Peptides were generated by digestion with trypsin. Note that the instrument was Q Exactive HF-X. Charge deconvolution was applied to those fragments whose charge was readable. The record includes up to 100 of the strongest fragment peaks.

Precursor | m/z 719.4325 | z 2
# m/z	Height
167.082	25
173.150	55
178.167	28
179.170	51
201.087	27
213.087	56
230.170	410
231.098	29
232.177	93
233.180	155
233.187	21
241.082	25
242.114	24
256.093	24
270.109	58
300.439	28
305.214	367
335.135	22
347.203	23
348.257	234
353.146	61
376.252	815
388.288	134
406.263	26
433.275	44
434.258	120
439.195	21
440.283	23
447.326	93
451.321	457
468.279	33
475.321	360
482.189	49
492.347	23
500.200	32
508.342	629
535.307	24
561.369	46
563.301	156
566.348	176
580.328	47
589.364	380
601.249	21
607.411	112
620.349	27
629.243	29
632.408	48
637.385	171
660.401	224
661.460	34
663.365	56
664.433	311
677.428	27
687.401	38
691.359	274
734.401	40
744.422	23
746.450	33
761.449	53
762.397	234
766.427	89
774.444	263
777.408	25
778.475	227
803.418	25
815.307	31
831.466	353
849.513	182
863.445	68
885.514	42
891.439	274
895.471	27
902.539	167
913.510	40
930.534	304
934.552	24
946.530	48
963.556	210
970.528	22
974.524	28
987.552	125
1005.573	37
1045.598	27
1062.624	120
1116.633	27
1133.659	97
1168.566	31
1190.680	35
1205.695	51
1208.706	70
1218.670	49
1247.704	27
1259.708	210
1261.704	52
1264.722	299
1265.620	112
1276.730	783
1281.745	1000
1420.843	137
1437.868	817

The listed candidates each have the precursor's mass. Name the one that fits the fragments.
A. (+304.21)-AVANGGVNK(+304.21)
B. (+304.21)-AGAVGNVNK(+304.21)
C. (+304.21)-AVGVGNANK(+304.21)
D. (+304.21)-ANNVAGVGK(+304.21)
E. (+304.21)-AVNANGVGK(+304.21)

Choice E, (+304.21)-AVNANGVGK(+304.21). Matches among the b and y ions: 10 for A, 10 for B, 6 for C, 10 for D and 16 for E.

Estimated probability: 90%
Matched peaks:
  451.321 y1 +K(+304.21)
  508.342 y2 +G
  607.411 y3 +V
  664.433 y4 +G
  778.475 y5 +N
  849.513 y6 +A
  963.556 y7 +N
  1062.624 y8 +V
  376.252 b1 +(+304.21)-A
  475.321 b2 +V
  589.364 b3 +N
  660.401 b4 +A
  774.444 b5 +N
  831.466 b6 +G
  930.534 b7 +V
  987.552 b8 +G
  761.449 y5-NH3
  946.530 y7-NH3
  1045.598 y8-NH3
  913.510 b7-NH3
  970.528 b8-NH3
  348.257 a1
  447.326 a2
  561.369 a3
  632.408 a4
  746.450 a5
  902.539 a7
  1437.868 precursor
  305.214 tag ion